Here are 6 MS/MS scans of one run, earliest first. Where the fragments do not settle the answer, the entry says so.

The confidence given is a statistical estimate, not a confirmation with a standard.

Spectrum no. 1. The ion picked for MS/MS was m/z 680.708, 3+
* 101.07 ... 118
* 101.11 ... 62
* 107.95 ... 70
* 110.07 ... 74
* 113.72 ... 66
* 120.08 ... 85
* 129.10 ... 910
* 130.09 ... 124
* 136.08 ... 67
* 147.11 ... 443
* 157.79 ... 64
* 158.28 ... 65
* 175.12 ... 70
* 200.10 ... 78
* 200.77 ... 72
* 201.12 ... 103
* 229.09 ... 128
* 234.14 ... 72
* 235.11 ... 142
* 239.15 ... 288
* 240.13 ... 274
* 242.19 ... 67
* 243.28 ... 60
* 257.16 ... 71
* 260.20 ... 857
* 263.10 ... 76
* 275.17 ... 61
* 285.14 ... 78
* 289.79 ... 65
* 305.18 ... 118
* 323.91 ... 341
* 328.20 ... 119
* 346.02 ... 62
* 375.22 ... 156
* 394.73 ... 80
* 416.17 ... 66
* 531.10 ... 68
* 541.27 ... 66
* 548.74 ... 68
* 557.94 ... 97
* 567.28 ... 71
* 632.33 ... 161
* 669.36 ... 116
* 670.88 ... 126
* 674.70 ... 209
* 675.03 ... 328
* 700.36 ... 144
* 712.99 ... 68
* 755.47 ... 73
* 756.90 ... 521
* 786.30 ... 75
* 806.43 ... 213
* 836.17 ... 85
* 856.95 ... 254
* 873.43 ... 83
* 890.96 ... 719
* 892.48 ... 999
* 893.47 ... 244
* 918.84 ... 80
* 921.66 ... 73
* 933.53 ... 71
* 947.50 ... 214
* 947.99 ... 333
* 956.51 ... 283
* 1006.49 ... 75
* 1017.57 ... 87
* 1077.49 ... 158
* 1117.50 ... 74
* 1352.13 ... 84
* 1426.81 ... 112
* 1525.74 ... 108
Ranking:
  KQATVGDVNTDRPGLLDLK (0.99)
Theoretical neutral mass: 2039.1011 Da; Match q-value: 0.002; Protein's organism: Mus musculus
Interpreted peaks:
147.11  y1
260.20  y2
375.22  y3
755.47  y7
670.88  y12²⁺
756.90  y14²⁺
806.43  y15²⁺
856.95  y16²⁺
892.48  y17²⁺
956.51  y18²⁺
257.16  b2
328.20  b3
700.36  b7
890.96  b17²⁺
947.50  b18²⁺
129.10  y1-H2O
130.09  y1-NH3
242.19  y2-H2O
947.99  y18-NH3²⁺
239.15  b2-H2O
240.13  b2-NH3
120.08  b2-H2O²⁺
101.11  a1
674.70  precursor-H2O³⁺
675.03  precursor-NH3³⁺
200.10  int. QA
201.12  int. TV
101.07  immonium Q

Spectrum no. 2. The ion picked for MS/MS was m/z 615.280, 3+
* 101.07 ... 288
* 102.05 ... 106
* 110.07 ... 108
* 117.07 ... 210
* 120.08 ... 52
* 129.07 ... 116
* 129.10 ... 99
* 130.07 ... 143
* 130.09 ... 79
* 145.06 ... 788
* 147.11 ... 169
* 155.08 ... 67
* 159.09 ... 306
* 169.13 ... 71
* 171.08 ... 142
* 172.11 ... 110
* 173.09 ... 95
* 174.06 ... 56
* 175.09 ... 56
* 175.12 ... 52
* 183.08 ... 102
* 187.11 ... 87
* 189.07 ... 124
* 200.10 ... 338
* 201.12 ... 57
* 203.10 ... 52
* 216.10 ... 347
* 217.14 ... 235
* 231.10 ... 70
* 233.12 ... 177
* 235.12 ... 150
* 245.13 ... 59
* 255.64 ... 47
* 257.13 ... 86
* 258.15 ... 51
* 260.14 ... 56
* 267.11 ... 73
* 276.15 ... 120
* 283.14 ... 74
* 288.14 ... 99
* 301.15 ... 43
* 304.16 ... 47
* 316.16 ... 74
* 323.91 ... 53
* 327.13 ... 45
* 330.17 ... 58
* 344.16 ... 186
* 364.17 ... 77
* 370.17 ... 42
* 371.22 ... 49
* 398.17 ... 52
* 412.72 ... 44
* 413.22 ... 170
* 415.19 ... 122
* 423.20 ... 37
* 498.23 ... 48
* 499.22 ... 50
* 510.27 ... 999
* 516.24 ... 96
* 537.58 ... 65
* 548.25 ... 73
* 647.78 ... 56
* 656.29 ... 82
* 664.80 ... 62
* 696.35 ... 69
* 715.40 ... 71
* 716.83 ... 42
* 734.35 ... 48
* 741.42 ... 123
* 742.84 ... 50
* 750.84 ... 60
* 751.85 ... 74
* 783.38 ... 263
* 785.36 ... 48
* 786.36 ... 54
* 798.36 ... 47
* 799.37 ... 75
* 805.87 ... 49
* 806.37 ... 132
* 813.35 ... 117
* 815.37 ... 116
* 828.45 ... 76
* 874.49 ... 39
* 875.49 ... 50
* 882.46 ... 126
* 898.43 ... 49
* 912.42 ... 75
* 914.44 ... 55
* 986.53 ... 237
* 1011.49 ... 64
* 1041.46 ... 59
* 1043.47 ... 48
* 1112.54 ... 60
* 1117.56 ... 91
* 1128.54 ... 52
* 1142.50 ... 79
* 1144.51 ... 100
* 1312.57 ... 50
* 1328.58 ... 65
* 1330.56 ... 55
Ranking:
  SGAQATWTEESWPHEK (0.75)
Interpreted peaks:
147.11  y1
276.15  y2
413.22  y3
510.27  y4
255.64  y4²⁺
696.35  y5
783.38  y6
912.42  y7
1041.46  y8
1142.50  y9
1328.58  y10
664.80  y10²⁺
750.84  y12²⁺
145.06  b2
216.10  b3
344.16  b4
415.19  b5
516.24  b6
129.10  y1-H2O
130.09  y1-NH3
258.15  y2-H2O
656.29  y10-NH3²⁺
805.87  y13-H2O²⁺
806.37  y13-NH3²⁺
327.13  b4-NH3
398.17  b5-NH3
498.23  b6-H2O
785.36  b8-H2O
117.07  a2
129.07  int. GA
155.08  int. AT-H2O
172.11  int. AQ-CO
173.09  int. AT
200.10  int. AQ
203.10  int. TE-CO
231.10  int. TE
235.12  int. PH
257.13  int. GAQ
260.14  int. TW-CO
267.11  int. HE
288.14  int. TW
101.07  immonium Q
102.05  immonium E
110.07  immonium H
159.09  immonium W

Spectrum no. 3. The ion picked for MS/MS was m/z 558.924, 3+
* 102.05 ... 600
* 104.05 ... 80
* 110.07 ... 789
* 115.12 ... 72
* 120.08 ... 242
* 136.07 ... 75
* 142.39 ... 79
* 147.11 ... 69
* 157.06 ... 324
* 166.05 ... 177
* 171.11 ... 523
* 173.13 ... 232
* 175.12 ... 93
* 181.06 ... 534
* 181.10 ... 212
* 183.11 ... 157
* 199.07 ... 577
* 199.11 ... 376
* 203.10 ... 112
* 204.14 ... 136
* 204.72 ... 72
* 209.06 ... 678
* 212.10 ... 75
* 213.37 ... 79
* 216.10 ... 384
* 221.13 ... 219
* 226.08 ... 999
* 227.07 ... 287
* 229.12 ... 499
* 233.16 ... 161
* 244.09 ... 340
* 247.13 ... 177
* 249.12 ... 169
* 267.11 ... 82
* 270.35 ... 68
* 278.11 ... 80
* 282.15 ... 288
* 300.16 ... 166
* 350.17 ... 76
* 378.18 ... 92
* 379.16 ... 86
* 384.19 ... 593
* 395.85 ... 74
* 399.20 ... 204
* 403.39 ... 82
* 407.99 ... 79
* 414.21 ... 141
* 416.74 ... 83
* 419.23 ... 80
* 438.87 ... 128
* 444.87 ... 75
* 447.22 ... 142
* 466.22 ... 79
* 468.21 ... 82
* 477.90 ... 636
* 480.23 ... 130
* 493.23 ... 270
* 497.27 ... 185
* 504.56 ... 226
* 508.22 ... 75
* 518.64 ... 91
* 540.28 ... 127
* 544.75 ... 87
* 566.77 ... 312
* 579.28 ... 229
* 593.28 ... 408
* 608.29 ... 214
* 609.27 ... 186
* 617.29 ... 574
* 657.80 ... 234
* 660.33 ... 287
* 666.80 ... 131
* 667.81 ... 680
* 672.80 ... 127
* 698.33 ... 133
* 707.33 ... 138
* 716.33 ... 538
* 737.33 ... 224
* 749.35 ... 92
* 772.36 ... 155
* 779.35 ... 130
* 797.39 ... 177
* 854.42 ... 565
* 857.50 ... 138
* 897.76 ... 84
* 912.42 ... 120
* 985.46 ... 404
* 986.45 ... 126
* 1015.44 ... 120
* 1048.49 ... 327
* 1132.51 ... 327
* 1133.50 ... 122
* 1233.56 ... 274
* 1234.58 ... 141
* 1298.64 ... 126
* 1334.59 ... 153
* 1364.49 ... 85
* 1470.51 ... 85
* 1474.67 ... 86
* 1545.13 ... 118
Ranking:
  ENPTTFMGHYLHEV (0.99)
Theoretical neutral mass: 1673.7508 Da; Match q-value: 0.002; Protein's organism: Mus musculus
Interpreted peaks:
247.13  y2
384.19  y3
497.27  y4
660.33  y5
797.39  y6
399.20  y6²⁺
854.42  y7
985.46  y8
493.23  y8²⁺
1132.51  y9
566.77  y9²⁺
1233.56  y10
617.29  y10²⁺
667.81  y11²⁺
716.33  y12²⁺
477.90  y12³⁺
244.09  b2
1015.44  b9
508.22  b9²⁺
779.35  b13²⁺
229.12  y2-H2O
608.29  y10-H2O²⁺
707.33  y12-H2O²⁺
226.08  b2-H2O
227.07  b2-NH3
102.05  a1
216.10  a2
171.11  int. PT-CO
181.10  int. PT-H2O
199.11  int. PT
203.10  int. TT
212.10  int. NP
221.13  int. TF-CO
249.12  int. TF
282.15  int. PTT-H2O
300.16  int. PTT
350.17  int. TTF
414.21  int. HYL
447.22  int. PTTF
104.05  immonium M
110.07  immonium H
120.08  immonium F
136.07  immonium Y

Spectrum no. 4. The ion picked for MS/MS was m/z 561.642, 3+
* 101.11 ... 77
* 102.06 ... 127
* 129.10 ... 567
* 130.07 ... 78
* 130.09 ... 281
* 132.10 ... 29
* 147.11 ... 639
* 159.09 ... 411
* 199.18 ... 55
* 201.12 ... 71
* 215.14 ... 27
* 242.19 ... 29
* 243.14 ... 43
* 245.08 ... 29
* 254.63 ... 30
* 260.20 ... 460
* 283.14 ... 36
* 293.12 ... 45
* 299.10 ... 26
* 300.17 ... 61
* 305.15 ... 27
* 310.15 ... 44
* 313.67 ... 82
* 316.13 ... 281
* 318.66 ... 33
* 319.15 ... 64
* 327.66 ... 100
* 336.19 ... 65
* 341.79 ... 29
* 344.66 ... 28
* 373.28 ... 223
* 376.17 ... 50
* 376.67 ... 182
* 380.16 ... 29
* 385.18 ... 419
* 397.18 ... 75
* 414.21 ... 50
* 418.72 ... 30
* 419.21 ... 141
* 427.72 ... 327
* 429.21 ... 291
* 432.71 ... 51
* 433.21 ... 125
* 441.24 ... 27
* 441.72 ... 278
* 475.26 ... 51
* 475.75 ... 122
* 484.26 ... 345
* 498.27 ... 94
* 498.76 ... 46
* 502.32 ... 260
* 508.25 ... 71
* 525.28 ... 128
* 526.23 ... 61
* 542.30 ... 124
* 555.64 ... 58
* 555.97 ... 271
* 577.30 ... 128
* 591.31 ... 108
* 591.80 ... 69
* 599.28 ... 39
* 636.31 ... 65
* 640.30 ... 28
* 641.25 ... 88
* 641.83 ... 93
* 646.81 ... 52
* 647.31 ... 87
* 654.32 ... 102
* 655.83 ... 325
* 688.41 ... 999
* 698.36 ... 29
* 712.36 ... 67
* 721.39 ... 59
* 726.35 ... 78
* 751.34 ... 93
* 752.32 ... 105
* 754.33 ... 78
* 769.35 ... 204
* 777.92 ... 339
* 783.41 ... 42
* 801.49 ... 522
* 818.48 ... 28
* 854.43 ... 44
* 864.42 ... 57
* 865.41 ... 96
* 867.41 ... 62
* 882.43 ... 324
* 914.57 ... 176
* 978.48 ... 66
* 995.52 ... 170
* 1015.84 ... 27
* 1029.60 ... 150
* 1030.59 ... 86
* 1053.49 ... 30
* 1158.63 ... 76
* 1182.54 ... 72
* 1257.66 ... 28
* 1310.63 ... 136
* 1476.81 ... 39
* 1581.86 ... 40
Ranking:
  KN[-17.0265]NGKEDLIWEILK (0.35)
  KNN[-17.0265]GKEDLIWEILK (0.35)
The peaks do not settle the modification site.
Interpreted peaks, assuming the first:
147.11  y1
260.20  y2
373.28  y3
502.32  y4
688.41  y5
801.49  y6
914.57  y7
1029.60  y8
1158.63  y9
777.92  y13²⁺
397.18  b4
525.28  b5
654.32  b6
327.66  b6²⁺
769.35  b7
385.18  b7²⁺
882.43  b8
441.72  b8²⁺
995.52  b9
498.27  b9²⁺
591.31  b10²⁺
1310.63  b11
655.83  b11²⁺
712.36  b12²⁺
129.10  y1-H2O
130.09  y1-NH3
242.19  y2-H2O
336.19  y5-NH3²⁺
380.16  b4-NH3
508.25  b5-NH3
254.63  b5-NH3²⁺
636.31  b6-H2O
318.66  b6-H2O²⁺
319.15  b6-NH3²⁺
751.34  b7-H2O
752.32  b7-NH3
376.17  b7-H2O²⁺
376.67  b7-NH3²⁺
864.42  b8-H2O
865.41  b8-NH3
432.71  b8-H2O²⁺
433.21  b8-NH3²⁺
978.48  b9-NH3
646.81  b11-H2O²⁺
647.31  b11-NH3²⁺
101.11  a1
854.43  a8
555.64  precursor-H2O³⁺
555.97  precursor-NH3³⁺
215.14  int. EI-CO
243.14  int. EI
245.08  int. ED
300.17  int. IW
316.13  int. WE
429.21  int. IWE
542.30  int. LIWE
102.06  immonium E
159.09  immonium W

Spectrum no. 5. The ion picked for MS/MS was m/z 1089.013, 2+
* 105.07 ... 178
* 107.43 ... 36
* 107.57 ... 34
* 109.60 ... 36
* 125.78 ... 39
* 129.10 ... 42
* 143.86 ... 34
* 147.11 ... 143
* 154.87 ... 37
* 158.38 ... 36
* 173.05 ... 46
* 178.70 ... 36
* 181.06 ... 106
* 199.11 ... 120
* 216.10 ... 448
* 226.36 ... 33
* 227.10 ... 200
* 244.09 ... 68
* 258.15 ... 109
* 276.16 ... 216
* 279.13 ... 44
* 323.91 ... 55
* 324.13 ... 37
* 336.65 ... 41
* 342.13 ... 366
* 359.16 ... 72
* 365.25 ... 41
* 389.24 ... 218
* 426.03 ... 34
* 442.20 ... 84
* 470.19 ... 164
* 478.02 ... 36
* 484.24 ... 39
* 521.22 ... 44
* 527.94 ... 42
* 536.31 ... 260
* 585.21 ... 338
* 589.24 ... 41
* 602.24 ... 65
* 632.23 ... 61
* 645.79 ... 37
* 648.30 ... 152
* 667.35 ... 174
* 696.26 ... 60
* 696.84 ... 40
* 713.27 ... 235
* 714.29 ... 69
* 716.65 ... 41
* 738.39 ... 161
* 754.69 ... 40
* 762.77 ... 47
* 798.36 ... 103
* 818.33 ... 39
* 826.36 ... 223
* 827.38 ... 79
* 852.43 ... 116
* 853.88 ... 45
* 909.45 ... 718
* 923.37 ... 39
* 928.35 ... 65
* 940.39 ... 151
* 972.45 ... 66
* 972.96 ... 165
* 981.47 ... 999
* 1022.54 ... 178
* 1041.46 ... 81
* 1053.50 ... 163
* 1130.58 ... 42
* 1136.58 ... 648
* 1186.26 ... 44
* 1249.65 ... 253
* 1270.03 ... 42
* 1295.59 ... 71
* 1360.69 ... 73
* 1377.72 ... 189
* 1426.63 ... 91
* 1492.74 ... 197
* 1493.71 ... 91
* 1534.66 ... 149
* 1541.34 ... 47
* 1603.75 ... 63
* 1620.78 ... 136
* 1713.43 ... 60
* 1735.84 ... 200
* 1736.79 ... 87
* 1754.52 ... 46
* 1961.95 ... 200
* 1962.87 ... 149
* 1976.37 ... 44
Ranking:
  SQPEDQDQINIGNAMFIEK (0.99)
Theoretical neutral mass: 2176.0106 Da; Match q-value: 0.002
Interpreted peaks:
147.11  y1
276.16  y2
389.24  y3
536.31  y4
667.35  y5
738.39  y6
852.43  y7
909.45  y8
1022.54  y9
1136.58  y10
1249.65  y11
1377.72  y12
1492.74  y13
1620.78  y14
1735.84  y15
1961.95  y17
981.47  y17²⁺
216.10  b2
442.20  b4
928.35  b8
1041.46  b9
129.10  y1-H2O
258.15  y2-H2O
1360.69  y12-NH3
972.45  y17-H2O²⁺
972.96  y17-NH3²⁺
199.11  int. PE-CO
227.10  int. PE
244.09  int. DQ
342.13  int. PED
470.19  int. QPED
585.21  int. PEDQD
713.27  int. PEDQDQ

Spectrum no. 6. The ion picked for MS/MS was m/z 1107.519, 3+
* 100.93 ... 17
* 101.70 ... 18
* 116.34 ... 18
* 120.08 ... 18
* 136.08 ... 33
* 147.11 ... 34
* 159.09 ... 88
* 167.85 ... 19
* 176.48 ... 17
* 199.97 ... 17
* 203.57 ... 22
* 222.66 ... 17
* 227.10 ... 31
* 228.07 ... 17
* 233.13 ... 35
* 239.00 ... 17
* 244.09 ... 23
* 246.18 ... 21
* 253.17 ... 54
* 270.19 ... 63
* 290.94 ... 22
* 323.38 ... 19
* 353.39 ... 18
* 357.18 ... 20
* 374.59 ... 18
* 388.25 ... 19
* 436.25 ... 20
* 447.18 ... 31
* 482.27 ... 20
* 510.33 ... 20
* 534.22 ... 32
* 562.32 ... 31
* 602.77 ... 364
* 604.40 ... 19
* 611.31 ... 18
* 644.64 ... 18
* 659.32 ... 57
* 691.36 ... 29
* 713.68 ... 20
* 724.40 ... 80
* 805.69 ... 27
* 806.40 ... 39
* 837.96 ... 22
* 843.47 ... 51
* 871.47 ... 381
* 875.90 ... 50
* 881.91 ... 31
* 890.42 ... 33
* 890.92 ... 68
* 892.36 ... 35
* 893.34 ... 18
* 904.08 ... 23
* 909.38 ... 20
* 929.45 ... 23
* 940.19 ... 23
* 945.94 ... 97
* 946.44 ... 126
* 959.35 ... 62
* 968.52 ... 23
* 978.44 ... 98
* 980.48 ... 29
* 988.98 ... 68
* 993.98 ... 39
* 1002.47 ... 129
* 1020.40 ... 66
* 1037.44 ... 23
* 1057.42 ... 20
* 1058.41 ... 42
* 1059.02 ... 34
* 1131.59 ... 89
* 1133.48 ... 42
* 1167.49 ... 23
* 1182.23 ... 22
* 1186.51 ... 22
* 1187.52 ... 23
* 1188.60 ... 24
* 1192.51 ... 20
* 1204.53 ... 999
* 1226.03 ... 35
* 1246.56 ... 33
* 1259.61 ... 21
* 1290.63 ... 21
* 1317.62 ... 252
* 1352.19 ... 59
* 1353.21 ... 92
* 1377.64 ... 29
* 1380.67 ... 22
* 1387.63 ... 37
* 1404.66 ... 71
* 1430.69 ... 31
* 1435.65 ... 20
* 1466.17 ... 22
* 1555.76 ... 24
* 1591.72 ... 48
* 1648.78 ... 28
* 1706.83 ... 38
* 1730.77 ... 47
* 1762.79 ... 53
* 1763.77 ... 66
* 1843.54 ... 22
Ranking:
  LRPDELFPYGESWGDQLLPEGDDESSAAVK (0.90)
Theoretical neutral mass: 3319.5521 Da; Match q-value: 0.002
Interpreted peaks:
147.11  y1
246.18  y2
388.25  y4
562.32  y6
691.36  y7
806.40  y8
978.44  y10
1204.53  y12
602.77  y12²⁺
1430.69  y14
270.19  b2
482.27  b4
611.31  b5
724.40  b6
871.47  b7
968.52  b8
1131.59  b9
1188.60  b10
1317.62  b11
659.32  b11²⁺
1404.66  b12
1762.79  b15
881.91  b15²⁺
945.94  b16²⁺
1002.47  b17²⁺
1059.02  b18²⁺
1186.51  y12-H2O
1187.52  y12-NH3
253.17  b2-NH3
233.13  b4-NH3²⁺
1387.63  b12-NH3
993.98  b17-NH3²⁺
843.47  a7
227.10  int. PE
244.09  int. DQ
447.18  int. PYGE
120.08  immonium F
136.08  immonium Y
159.09  immonium W
946.44  b16²⁺ 13C

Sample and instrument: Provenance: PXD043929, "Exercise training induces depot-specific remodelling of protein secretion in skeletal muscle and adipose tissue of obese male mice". The sample was taken from Mus musculus. Experimental condition: material: visceral (epididymal) adipose tissue explant secretome; treatment: exercise training; health: obese; medium: EX-CELL 325 PF CHO serum-free medium. Cleaved with trypsin.